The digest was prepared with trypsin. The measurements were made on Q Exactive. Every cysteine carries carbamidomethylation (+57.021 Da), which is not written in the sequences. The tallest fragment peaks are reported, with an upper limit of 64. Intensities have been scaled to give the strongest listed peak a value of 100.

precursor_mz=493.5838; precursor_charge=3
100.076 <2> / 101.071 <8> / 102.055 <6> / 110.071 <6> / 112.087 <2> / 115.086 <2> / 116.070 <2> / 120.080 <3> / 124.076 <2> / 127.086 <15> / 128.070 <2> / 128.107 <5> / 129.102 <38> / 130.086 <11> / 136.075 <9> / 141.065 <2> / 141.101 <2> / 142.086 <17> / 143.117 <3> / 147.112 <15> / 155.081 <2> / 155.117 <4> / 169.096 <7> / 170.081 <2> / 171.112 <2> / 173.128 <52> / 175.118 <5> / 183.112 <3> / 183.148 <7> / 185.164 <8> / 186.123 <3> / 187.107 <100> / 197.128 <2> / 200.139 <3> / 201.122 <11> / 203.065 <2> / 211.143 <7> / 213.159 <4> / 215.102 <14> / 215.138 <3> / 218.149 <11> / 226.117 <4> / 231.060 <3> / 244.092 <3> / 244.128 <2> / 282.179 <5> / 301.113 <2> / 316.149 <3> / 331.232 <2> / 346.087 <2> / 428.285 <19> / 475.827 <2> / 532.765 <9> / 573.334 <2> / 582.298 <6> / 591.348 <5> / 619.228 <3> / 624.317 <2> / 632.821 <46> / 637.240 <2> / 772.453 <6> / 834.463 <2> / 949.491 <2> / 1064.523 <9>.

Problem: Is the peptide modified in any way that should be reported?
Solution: No modifications to list.

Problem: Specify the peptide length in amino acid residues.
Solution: Number of residues: 13.

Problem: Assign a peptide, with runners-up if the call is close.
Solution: DVTVDDDKYPLAK (99%)

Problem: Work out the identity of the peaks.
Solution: y1-H2O 129.102, y1-NH3 130.086, imm Y 136.075, y1 147.112, int. PL-CO 183.148, a2 187.107, y2-H2O 200.139, y2-NH3 201.122, int. DD-CO 203.065, int. PL 211.143, b2 215.102, y2 218.149, int. DD 231.060, int. DK 244.128, int. PLA 282.179, b3 316.149, y3 331.232, int. DDD 346.087, y4 428.285, y9^2 532.765, y10^2 582.298, y5 591.348, y11^2 632.821, y7 834.463, y8 949.491, y9 1064.523

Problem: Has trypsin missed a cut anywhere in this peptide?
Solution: 1 found, after K8.